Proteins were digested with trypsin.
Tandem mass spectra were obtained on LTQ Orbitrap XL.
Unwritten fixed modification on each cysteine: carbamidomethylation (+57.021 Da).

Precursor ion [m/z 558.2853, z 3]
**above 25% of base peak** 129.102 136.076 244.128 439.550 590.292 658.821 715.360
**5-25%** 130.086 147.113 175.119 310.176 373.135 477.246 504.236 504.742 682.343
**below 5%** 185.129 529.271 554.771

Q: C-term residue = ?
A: Lysine, i.e. K.

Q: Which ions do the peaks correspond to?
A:
| m/z | ion |
|---|---|
| 147.11 | y1 |
| 310.18 | y2 |
| 554.77 | y9(2+) |
| 590.29 | y10(2+) |
| 658.82 | y11(2+) |
| 715.36 | y12(2+) |
| 477.25 | y12(3+) |
| 529.27 | y14(3+) |
| 244.13 | b3 |
| 504.74 | b10(2+) |
| 682.34 | b13(2+) |
| 129.10 | y1-H2O |
| 130.09 | y1-NH3 |
| 136.08 | imm. Y |

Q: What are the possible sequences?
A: SGVIHAGRDDLNQYK
ID confidence: 99%